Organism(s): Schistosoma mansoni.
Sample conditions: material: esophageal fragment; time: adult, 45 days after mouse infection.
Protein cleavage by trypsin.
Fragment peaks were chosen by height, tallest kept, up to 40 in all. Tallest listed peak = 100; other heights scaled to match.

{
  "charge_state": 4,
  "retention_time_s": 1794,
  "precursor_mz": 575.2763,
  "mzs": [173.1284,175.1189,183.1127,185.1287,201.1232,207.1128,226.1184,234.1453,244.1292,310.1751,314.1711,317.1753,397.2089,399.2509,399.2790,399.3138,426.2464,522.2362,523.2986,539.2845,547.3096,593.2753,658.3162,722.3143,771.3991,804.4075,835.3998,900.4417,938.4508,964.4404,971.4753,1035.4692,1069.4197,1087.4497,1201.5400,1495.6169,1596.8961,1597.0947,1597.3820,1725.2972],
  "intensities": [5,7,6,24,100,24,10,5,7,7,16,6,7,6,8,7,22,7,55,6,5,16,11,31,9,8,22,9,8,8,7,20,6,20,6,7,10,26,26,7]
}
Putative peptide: DIKDKEC[Carbamidomethyl]WERPTTQNSYK [toss-up]
Observed mass: 2297.076 Da
Explained peaks: 310.1751: y2 | 397.2089: y3 | 938.4508: y8 | 1035.4692: y16++ | 201.1232: a2